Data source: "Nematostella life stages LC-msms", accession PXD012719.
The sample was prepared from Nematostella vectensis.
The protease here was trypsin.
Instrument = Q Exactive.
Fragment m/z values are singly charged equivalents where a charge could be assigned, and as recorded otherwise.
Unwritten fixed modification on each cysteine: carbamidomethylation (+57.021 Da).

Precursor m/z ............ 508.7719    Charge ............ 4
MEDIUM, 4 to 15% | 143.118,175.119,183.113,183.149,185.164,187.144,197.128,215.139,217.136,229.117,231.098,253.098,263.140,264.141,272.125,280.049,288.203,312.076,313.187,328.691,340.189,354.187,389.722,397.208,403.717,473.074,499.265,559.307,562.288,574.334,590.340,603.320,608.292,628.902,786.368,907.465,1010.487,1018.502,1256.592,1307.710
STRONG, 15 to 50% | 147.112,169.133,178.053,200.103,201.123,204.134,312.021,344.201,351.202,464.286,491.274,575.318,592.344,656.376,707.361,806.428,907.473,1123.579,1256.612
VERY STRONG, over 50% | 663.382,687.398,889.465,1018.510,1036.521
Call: AHVHYVVTEYGIAQLFGK (0.99)
Chemical formula: C96H142N24O25; Monoisotopic mass: 2031.0578 Da; Error: +0.3 ppm; Explained intensity: 63%; Bond coverage: 12 of 17; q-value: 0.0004; Protein match: Uncharacterized protein (NEMVEDRAFT_v1g237598, A7SYK6); Location: 435-452; Neutral mass: 2031.058 Da
Explained peaks: 147.112: y1; 204.134: y2; 351.202: y3; 464.286: y4; 592.344: y5; 663.382: y6; 608.292: b5; 707.361: b6; 354.187: b6^2+; 806.428: b7; 403.717: b7^2+; 907.473: b8; 1036.521: b9; 1256.612: b11; 575.318: y5-NH3; 889.465: b8-H2O; 1018.510: b9-H2O; 183.113: int(VT-H2O); 200.103: int(AQ); 201.123: int(VT); 231.098: int(TE); 263.140: int(YV); 313.187: int(IAQ); 499.265: int(VHYV)